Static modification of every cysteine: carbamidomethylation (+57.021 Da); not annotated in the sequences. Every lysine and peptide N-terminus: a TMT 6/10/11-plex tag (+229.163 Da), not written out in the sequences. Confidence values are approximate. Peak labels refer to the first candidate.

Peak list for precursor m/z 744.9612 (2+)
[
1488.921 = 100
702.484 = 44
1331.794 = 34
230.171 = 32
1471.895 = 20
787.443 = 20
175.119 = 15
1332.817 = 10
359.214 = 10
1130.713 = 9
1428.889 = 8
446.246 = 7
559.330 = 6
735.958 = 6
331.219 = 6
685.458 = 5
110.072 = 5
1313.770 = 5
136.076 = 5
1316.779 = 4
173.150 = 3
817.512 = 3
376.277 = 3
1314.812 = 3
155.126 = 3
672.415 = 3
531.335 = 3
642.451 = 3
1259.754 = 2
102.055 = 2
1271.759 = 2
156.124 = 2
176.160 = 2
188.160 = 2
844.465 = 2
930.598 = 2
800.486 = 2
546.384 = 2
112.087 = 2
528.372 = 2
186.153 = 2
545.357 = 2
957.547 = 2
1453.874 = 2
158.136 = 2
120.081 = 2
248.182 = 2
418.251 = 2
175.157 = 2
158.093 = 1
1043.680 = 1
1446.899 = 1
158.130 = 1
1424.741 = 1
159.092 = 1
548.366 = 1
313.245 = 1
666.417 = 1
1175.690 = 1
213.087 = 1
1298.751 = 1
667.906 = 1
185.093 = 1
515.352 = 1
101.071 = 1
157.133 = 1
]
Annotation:
175.119 → y1+ +R
702.484 → y4+ +GIK
817.512 → y5+ +D
930.598 → y6+ +I
1043.680 → y7+ +L
1130.713 → y8+ +S
359.214 → b1+ +E
446.246 → b2+ +S
559.330 → b3+ +L
672.415 → b4+ +I
787.443 → b5+ +D
844.465 → b6+ +G
957.547 → b7+ +I
1314.812 → b8+ +K
158.093 → y1-NH3+
515.352 → y2-NH3+
685.458 → y4-NH3+
800.486 → y5-NH3+
331.219 → a1+
418.251 → a2+
531.335 → a3+
735.958 → precursor-H2O++
1488.921 → precursor+
528.372 → int. GIK
102.055 → imm E
112.087 → imm R-NH3
230.171 → tag ion
Top hit: ESLIDGIKR (0.50) or ESILDGLKR (0.50)
I/L variants: identical fragment masses.
Neutral mass: 1487.908 Da

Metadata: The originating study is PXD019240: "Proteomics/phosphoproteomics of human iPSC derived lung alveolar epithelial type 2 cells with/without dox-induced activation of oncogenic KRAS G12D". The sample was taken from Homo sapiens. Conditions of this sample: strain: iPSC line with NKX2-1 GFP and SFTPC tdTomato reporters; material: iPSC-derived alveolar epithelial type 2 cells; genotype: doxycycline-inducible KRAS G12D in AAVS1; extract: whole proteome; tmt mix: doxycycline vs vehicle. The digesting enzyme was trypsin. The mass spectrometer used for acquisition was Q Exactive HF-X. Fragment peaks have been charge-reduced to 1+ wherever their charge could be determined.